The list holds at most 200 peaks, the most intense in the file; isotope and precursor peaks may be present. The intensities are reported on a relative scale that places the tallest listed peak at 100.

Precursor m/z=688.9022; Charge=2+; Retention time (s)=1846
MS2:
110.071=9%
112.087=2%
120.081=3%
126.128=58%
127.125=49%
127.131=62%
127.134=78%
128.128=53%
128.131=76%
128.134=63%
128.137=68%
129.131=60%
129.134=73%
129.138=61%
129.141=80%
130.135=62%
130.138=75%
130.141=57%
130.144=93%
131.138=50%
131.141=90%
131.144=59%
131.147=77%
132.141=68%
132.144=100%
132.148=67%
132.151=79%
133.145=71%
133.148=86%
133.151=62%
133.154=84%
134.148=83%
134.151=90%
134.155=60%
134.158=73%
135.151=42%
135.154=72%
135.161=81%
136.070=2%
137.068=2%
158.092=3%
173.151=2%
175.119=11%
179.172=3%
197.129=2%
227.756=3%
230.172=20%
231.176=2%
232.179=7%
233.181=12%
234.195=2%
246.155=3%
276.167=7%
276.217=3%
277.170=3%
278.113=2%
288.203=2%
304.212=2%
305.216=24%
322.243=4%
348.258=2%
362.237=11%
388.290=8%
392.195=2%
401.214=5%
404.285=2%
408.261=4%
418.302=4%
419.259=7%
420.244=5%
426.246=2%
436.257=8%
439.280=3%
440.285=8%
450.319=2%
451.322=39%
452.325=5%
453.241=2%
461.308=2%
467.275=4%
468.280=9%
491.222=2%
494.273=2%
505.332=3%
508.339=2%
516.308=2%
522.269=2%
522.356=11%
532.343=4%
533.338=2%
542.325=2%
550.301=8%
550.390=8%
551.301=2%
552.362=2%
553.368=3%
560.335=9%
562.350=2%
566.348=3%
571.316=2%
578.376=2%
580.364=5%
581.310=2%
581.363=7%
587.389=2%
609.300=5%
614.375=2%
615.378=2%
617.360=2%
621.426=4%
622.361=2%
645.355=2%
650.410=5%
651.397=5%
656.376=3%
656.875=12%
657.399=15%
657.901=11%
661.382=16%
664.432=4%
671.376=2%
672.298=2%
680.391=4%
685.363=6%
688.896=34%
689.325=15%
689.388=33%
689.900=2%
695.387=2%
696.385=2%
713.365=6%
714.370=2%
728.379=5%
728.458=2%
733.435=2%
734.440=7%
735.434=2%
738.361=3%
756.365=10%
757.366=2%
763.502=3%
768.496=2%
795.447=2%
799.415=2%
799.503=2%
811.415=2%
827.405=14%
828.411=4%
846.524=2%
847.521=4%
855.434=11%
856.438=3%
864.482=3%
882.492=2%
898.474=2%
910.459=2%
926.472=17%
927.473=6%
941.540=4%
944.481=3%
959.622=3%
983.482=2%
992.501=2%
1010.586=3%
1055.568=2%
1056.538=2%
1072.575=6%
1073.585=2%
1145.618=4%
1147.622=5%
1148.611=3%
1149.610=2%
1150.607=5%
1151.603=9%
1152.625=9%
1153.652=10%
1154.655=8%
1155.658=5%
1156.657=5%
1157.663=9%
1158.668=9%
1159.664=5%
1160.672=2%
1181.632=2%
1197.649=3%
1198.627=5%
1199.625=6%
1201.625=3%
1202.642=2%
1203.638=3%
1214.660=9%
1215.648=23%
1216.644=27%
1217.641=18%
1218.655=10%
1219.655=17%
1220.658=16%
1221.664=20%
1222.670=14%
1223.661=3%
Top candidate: [TMTpro]-GC[Carbamidomethyl]SFVAK[TMTpro]
How sure: 90%
Modifications: a TMTpro tag on the N-terminus, carbamidomethylation on C2 and a TMTpro tag on K7 | Monoisotopic mass: 1375.7779 Da | Precursor mass error: +8.7 ppm | Explained intensity: 78% | Cleavages seen: 6 of 6 | Protein match: Transcription factor IIIA (GTF3A, Q92664) | Residues: 194-200 | Observed mass: 1375.790 Da
Assignments: immonium F 120.081, reporter ion 126.128, reporter ion 127.125, reporter ion 127.131, reporter ion 127.134, reporter ion 128.128, reporter ion 128.131, reporter ion 128.134, reporter ion 128.137, reporter ion 129.131, reporter ion 129.134, reporter ion 129.138, reporter ion 129.141, reporter ion 130.135, reporter ion 130.138, reporter ion 130.141, reporter ion 130.144, reporter ion 131.138, reporter ion 131.141, reporter ion 131.144, reporter ion 131.147, reporter ion 132.141, reporter ion 132.144, reporter ion 132.148, reporter ion 132.151, reporter ion 133.145, reporter ion 133.148, reporter ion 133.151, reporter ion 133.154, reporter ion 134.148, reporter ion 134.151, reporter ion 134.155, reporter ion 134.158, reporter ion 135.151, reporter ion 135.154, reporter ion 135.161, whole tag 305.216, b1 362.237, y5-H2O²⁺ 419.259, y1 451.322, y1+i 452.325, a2 494.273, y2-NH3 505.332, b2 522.269, y2 522.356, a3 581.310, b3 609.300, y3 621.426, precursor-NH3²⁺ 680.391, precursor²⁺ 688.896, b4-H2O 738.361, b4 756.365, b4+i 757.366, y4 768.496, b5 855.434, b5+i 856.438, a6 898.474, b6 926.472, b6+i 927.473
Looks chimeric with: [TMTpro]-NPVIAQK[TMTpro], 2+, precursor 689.44. Ions: b2 516.308, b3 615.378, b4 728.458, y4 763.502, b5 799.503, y6 959.622

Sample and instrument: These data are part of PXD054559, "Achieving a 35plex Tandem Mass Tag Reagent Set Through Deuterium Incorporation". Origin (species): Homo sapiens. Experimental condition: material: cells. Peptides were generated by digestion with trypsin. These are HCD spectra.